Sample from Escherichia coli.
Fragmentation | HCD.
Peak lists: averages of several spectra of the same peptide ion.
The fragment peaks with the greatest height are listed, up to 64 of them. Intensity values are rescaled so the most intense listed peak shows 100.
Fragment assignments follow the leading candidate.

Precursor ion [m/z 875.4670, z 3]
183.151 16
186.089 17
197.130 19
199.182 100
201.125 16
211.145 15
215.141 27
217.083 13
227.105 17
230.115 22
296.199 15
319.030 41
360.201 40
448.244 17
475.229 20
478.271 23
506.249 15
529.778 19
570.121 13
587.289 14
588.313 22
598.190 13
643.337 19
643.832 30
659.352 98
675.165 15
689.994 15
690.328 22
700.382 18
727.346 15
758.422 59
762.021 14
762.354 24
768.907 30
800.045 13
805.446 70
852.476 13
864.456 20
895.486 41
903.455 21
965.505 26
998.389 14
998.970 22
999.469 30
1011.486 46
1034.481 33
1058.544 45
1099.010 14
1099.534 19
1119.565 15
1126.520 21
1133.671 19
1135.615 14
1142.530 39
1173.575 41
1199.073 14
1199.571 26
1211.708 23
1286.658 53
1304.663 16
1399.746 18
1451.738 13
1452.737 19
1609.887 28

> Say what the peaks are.
360.201 -> y3, 475.229 -> y4, 588.313 -> y5, 659.352 -> y6, 758.422 -> y7, 895.486 -> y8, 448.244 -> y8++, 1058.544 -> y9, 529.778 -> y9++, 1173.575 -> y10, 587.289 -> y10++, 1286.658 -> y11, 643.832 -> y11++, 1399.746 -> y12, 700.382 -> y12++, 1609.887 -> y14, 805.446 -> y14++

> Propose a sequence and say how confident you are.
ERLLLSEACPLILDYHVALDNAR
ID confidence: 99%
Could also be: n/a

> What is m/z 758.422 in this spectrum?
The annotation at m/z 758.422 is y7, which stands for the last 7 residues (VALDNAR), charge 1+.

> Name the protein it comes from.
Adenylosuccinate synthetase (purA, P0A7D4), residues 96 to 118.

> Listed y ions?
y3, y4, y5, y6, y7, y8, y9, y10, y11, y12 and y14.